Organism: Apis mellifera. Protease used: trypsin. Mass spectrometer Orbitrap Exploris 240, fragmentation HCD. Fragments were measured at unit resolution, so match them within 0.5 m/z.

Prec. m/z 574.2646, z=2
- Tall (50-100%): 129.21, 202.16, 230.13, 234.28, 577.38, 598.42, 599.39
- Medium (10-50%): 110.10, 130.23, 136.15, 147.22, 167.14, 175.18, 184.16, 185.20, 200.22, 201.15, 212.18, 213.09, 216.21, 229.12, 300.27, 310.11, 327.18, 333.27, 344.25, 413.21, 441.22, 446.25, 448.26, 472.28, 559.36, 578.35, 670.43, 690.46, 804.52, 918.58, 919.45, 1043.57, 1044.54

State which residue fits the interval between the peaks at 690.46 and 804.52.
Between the peaks lies a gap of 114.06, matching asparagine (N), for which the residue mass is 114.04.

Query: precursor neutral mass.
First m/z − 1.00728, then × 2: 1146.515 Da.

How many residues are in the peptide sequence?
Its length is 10 residues.

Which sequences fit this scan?
1. NDNNIEDVSK | confident, 99%

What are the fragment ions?
y1 +K (147.22), y2 +S (234.28), y3 +V (333.27), y4 +D (448.26), y5 +E (577.38), y6 +I (690.46), y7 +N (804.52), y8 +N (918.58), b2 +ND (230.13), b3 +N (344.25), y1-H2O (129.21), y2-H2O (216.21), b2-H2O (212.18), b3-NH3 (327.18), b4-NH3 (441.22), a2 (202.16), y5 iso1 (578.35), y8 iso1 (919.45)

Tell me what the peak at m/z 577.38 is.
That peak, m/z 577.38, is y5: the last 5 residues (EDVSK), charge 1+.

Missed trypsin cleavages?
None were missed.